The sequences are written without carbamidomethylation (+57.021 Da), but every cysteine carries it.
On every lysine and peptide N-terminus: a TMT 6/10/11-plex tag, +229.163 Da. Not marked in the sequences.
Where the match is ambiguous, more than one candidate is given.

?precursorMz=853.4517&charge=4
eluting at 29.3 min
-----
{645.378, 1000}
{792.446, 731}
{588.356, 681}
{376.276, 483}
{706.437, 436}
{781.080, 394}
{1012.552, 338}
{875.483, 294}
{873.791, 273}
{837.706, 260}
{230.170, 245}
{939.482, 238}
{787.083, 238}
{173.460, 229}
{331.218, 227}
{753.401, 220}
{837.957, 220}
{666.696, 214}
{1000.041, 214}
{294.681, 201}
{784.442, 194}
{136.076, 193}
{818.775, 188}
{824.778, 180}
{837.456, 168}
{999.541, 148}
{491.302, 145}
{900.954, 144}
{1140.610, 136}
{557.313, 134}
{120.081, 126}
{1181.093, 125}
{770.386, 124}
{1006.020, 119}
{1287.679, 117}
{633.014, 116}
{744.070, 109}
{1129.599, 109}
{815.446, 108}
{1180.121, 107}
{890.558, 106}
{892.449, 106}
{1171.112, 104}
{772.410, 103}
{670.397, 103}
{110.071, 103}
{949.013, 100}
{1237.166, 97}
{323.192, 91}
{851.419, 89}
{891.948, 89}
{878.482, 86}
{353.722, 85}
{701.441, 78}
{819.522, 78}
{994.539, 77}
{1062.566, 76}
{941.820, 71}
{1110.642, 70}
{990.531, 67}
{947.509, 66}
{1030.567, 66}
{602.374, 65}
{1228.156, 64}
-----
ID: TPELNLDQFHDKTPYTIM[+15.9949]FGPDK, probability 99%
Elemental formula: C147[13C]12H243N32[15N]3O45S; Matched intensity: 75%; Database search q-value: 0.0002; Source protein: Calnexin (CANX, P27824); Protein positions: 171-193; Protein's organism: Homo sapiens; Observed mass: 3409.778 Da; Order taken from the database: P2-E3, L6-D7, H10-D11, P14-Y15
Identified fragments:
m/z 376.276: y1
m/z 491.302: y2
m/z 588.356: y3
m/z 294.681: y3^2+
m/z 645.378: y4
m/z 323.192: y4^2+
m/z 792.446: y5
m/z 939.482: y6
m/z 1062.566: y14^2+
m/z 331.218: b1
m/z 557.313: b3
m/z 670.397: b4
m/z 784.442: b5
m/z 1012.552: b7
m/z 1140.610: b8
m/z 1287.679: b9
m/z 770.386: b11^2+
m/z 949.013: b12^2+
m/z 633.014: b12^3+
m/z 999.541: b13^2+
m/z 666.696: b13^3+
m/z 1129.599: b15^2+
m/z 753.401: b15^3+
m/z 1180.121: b16^2+
m/z 787.083: b16^3+
m/z 824.778: b17^3+
m/z 873.791: b18^3+
m/z 941.820: b20^3+
m/z 875.483: y6-CH4SO
m/z 1030.567: y14-CH4SO^2+
m/z 994.539: b7-H2O
m/z 990.531: b13-H2O^2+
m/z 1171.112: b16-H2O^2+
m/z 1228.156: b17-NH3^2+
m/z 837.456: p-CH4SO^4+
m/z 110.071: imm H
m/z 120.081: imm F
m/z 136.076: imm Y
m/z 230.170: tag ion
m/z 837.706: p-CH4SO^4+ isotope
m/z 837.957: p-CH4SO^4+ 2nd isotope
m/z 1000.041: b13^2+ isotope

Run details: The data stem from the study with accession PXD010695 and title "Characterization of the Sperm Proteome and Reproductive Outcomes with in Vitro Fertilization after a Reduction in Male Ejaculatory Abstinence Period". Organism: Homo sapiens. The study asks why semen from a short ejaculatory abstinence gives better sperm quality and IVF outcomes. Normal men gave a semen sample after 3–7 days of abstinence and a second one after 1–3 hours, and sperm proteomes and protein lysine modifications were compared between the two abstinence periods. The sample: material: sperm from semen; clinical group: normal. Protease used: trypsin. Measured on Orbitrap Fusion (HCD).